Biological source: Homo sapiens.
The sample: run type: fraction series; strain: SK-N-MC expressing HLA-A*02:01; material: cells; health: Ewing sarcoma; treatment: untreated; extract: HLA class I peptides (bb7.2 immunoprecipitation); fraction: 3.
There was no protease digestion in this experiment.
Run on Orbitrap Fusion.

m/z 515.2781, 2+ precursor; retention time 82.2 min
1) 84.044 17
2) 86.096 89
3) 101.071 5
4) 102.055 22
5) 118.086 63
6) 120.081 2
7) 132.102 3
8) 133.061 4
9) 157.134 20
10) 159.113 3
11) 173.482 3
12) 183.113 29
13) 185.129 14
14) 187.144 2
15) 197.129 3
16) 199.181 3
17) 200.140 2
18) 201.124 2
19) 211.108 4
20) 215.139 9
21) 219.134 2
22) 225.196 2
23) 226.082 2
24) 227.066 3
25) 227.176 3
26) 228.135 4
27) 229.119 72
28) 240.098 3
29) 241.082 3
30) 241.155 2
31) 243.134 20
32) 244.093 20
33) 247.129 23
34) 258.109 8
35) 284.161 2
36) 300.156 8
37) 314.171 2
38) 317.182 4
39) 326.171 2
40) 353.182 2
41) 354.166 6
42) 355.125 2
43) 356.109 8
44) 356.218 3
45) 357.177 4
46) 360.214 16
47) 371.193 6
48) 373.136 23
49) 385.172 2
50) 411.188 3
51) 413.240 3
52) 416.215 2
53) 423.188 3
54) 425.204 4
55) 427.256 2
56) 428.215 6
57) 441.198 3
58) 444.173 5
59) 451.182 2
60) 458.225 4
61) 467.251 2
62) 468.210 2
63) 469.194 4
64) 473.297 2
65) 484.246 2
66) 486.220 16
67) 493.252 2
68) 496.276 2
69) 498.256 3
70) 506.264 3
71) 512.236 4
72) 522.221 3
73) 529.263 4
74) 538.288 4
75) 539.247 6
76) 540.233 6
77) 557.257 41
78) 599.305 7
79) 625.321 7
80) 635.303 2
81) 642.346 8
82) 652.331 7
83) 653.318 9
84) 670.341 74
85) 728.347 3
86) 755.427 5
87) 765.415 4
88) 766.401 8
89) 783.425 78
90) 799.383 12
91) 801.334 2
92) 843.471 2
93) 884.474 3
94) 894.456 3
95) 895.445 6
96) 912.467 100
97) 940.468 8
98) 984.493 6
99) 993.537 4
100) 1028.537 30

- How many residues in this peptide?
  A total of 9 residues.

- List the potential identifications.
  ALDQEIIEV
How sure: confident, 99%

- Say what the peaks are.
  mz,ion
84.044,imm(E-H2O)
86.096,imm(L/I)
101.071,imm(Q)
102.055,imm(E)
118.086,y1+
157.134,a2+
185.129,b2+
199.181,int II-CO
215.139,int EI-CO
227.176,int II
229.119,y2-H2O+
240.098,int QE-H2O
243.134,int EI
244.093,int DQ
247.129,y2+
258.109,int QE
300.156,b3+
353.182,int QEI-H2O
355.125,int DQE-H2O
356.218,int EII
357.177,int LDQ
360.214,y3+
371.193,int QEI
373.136,int DQE
411.188,b4-NH3+
428.215,b4+
473.297,y4+
486.220,int LDQE
529.263,a5+
539.247,b5-H2O+
540.233,b5-NH3+
557.257,b5+
642.346,a6+
652.331,b6-H2O+
653.318,b6-NH3+
670.341,b6+
755.427,a7+
765.415,b7-H2O+
766.401,b7-NH3+
783.425,b7+
884.474,a8+
894.456,b8-H2O+
895.445,b8-NH3+
912.467,b8+

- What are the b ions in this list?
  b2, b3, b4, b5, b6, b7 and b8.